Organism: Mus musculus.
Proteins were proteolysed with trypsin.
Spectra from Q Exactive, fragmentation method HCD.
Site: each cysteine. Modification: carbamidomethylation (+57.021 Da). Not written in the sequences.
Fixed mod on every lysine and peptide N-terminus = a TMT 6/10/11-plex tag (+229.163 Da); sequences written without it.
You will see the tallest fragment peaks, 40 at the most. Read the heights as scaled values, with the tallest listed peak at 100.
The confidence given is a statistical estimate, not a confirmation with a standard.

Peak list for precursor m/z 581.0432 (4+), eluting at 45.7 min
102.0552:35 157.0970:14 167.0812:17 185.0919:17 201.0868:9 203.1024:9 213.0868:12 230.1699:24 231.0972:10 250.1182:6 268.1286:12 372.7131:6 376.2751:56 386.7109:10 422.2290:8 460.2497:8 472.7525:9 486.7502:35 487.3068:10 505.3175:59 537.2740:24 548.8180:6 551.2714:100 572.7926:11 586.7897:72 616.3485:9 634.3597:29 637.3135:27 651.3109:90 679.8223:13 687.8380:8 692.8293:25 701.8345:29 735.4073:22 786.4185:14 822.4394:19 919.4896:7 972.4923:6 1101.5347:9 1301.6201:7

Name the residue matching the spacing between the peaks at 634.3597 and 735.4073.
Observed difference: 101.0476. Matching residue: threonine (T). Residue mass: 101.0477.

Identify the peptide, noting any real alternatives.
1. REQEAEEAETPSTEEK: very strong

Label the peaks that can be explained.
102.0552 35 Imm-E
157.0970 14 internal PS-CO
167.0812 17 internal PS-H2O
185.0919 17 internal PS
201.0868 9 internal EA
203.1024 9 internal ET-CO
213.0868 12 internal ET-H2O
230.1699 24 whole tag
231.0972 10 internal ET
250.1182 6 ?
268.1286 12 ?
372.7131 6 ?
376.2751 56 y1+
386.7109 10 b4++
422.2290 8 b5++
460.2497 8 y6++
472.7525 9 ?
486.7502 35 b6++
487.3068 10 y2-H2O+
505.3175 59 y2+
537.2740 24 ?
548.8180 6 ?
551.2714 100 b7++
572.7926 11 ?
586.7897 72 b8++
616.3485 9 y3-H2O+
634.3597 29 y3+
637.3135 27 ?
651.3109 90 b9++
679.8223 13 ?
687.8380 8 ?
692.8293 25 b10-H2O++
701.8345 29 b10++
735.4073 22 y4+
786.4185 14 ?
822.4394 19 y5+
919.4896 7 y6+
972.4923 6 b6+
1101.5347 9 b7+
1301.6201 7 b9+

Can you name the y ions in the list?
y1, y2, y3, y4, y5 and y6.